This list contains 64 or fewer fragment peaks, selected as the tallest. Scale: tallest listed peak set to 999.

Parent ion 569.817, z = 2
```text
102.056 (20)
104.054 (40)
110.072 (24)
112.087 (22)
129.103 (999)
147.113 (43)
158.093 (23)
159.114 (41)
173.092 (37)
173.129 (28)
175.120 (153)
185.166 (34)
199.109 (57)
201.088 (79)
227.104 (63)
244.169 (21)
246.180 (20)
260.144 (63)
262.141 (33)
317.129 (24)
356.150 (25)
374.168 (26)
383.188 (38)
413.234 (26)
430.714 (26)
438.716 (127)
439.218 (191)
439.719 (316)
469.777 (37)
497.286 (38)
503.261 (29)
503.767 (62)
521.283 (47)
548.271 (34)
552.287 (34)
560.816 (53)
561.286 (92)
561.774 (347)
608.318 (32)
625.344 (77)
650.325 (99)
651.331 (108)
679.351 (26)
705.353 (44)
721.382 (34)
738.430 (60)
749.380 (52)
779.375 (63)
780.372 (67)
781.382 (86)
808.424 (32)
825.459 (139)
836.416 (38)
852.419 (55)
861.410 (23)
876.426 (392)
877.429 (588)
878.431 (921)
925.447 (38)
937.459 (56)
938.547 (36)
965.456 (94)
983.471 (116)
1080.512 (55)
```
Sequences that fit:
- EALSIQNHVK, probability 99%
Modifications: none | Molecular formula: C49H83N15O16 | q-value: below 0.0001 | Protein match: 5-methyltetrahydropteroyltriglutamate--homocystei ne S-methyltransferase (metE, Q6M070) | Protein's organism: Methanococcus maripaludis | Stretches of unproven order: E1-A2, N7-H8
Fragment matches: y1+ = 147.113; y2+ = 246.180; y4+ = 497.286; y5+ = 625.344; y6+ = 738.430; y7+ = 825.459; y7++ = 413.234; y8+ = 938.547; y8++ = 469.777; b2+ = 201.088; y1-H2O+ = 129.103; y5-NH3+ = 608.318; b8-NH3+ = 876.426; b8-NH3++ = 438.716; a1+ = 102.056; a2+ = 173.092; prec-H2O++ = 560.816; immonium H = 110.072

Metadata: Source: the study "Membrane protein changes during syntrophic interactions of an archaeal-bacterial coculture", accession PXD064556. Species listed for the study: Nitratidesulfovibrio vulgaris str. Hildenborough and Methanococcus maripaludis S2. Experimental condition: material: whole cells; medium: CCMA medium, anaerobic, 37 °C; time: stationary phase. The digest was prepared with trypsin. How were the spectra acquired? On Orbitrap Exploris 480, using HCD.